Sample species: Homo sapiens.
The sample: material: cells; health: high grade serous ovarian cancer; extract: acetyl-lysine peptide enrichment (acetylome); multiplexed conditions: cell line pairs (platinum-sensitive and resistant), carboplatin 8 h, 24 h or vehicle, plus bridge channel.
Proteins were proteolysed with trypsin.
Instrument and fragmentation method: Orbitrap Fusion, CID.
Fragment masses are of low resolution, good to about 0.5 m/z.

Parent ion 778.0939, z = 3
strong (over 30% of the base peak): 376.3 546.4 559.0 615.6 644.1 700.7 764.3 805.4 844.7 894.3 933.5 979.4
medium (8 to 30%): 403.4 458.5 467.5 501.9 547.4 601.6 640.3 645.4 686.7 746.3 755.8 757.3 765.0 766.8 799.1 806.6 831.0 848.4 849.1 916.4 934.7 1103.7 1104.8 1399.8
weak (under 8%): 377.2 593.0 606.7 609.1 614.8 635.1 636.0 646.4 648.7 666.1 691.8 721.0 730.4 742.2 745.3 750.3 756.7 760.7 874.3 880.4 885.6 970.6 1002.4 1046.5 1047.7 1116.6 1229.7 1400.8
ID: (tmt)-C(cam)IHSFQNLGIQC(cam)VK(ac)K(tmt)
Confidence: very high, 99%
Runners-up: none
Molecular formula: C97[13C]8H172N26[15N]2O27S2; Mass error: +0.1 ppm; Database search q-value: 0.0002; From protein: Transcription factor p65 (RELA, Q04206); Protein's organism: Homo sapiens; Measured neutral mass: 2331.260 Da; Stretches of unproven order: C1-H3, S4-F5
Ion assignments: 376.3 is y1, 377.2 is y1 13C, 403.4 is y4++, 467.5 is y5++, 501.9 is b6++, 546.4 is y2, 547.4 is y2 13C, 559.0 is b7++, 609.1 is y8++, 615.6 is b8++, 640.3 is b3, 644.1 is b9++, 645.4 is y3, 646.4 is y3 13C, 666.1 is y9++, 700.7 is b10++, 730.4 is y10++, 755.8 is b11-NH3++ or b11-H2O++, 764.3 is b11++, 805.4 is y4, 806.6 is y4 13C, 844.7 is b12++, 874.3 is b5, 894.3 is b13++, 916.4 is y5-NH3, 933.5 is y5, 934.7 is y5 13C, 979.4 is b14++, 1002.4 is b6, 1046.5 is y6, 1047.7 is y6 13C, 1103.7 is y7, 1104.8 is y7 13C, 1116.6 is b7, 1229.7 is b8, 1399.8 is b10, 1400.8 is b10 13C